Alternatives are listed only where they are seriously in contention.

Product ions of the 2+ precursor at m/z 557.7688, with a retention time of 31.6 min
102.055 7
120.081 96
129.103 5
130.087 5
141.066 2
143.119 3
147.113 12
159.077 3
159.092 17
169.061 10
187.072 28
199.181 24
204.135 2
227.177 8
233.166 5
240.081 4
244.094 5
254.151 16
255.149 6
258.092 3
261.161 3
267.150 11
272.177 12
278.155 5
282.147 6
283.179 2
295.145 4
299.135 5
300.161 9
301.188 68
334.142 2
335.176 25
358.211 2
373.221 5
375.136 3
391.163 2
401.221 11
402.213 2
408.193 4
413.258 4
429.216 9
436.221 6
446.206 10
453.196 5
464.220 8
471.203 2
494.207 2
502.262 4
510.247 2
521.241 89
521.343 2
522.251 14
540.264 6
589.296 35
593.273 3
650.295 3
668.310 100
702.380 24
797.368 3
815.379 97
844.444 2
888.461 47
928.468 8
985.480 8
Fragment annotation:
a_1: 102.055
imm F: 120.081
y_1-H2O: 129.103
y_1-NH3: 130.087
y_1: 147.113
a_2: 159.077
b_2-H2O: 169.061
b_2: 187.072
IF-CO internal: 233.166
GEG internal: 244.094
IF internal: 261.161
FF-CO internal: 267.150
y_2: 278.155
b_3-H2O: 282.147
FF internal: 295.145
FGE internal: 334.142
y_3: 335.176
GEGM internal: 375.136
FGEG internal: 391.163
y_7^2: 408.193
b_4-H2O: 429.216
y_4-H2O: 446.206
y_4: 464.220
y_5: 521.241
y_6-H2O: 650.295
y_6: 668.310
y_7-H2O: 797.368
y_7: 815.379
y_8: 928.468
y_9: 985.480
Interpretation: EGIFFGEGMK
Reliability: very high, 99%
Modified residues: none | Chemical formula: C51H75N11O15S | Calculated mass: 1113.5165 Da | Mass error: +5.9 ppm | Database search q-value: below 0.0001 | From protein: Carboxymuconolactone decarboxylase-like domain-containing protein (MMP1156, Q6LY37) | Measured neutral mass: 1113.523 Da | Stretches of unproven order: none
Looks chimeric with: LIWLSETPR/2 at m/z 557.82, with b_2 227.177, y_3 373.221, b_3 413.258, y_4 502.262, y_5 589.296, y_6 702.380, y_7 888.461

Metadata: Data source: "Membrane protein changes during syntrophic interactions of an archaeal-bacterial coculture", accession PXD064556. The study covers Nitratidesulfovibrio vulgaris str. Hildenborough and Methanococcus maripaludis S2. The sample: material: whole cells; medium: CCMA medium, anaerobic, 37 °C; time: stationary phase. The proteins were cleaved with trypsin. Recorded with HCD fragmentation (instrument: Orbitrap Exploris 480).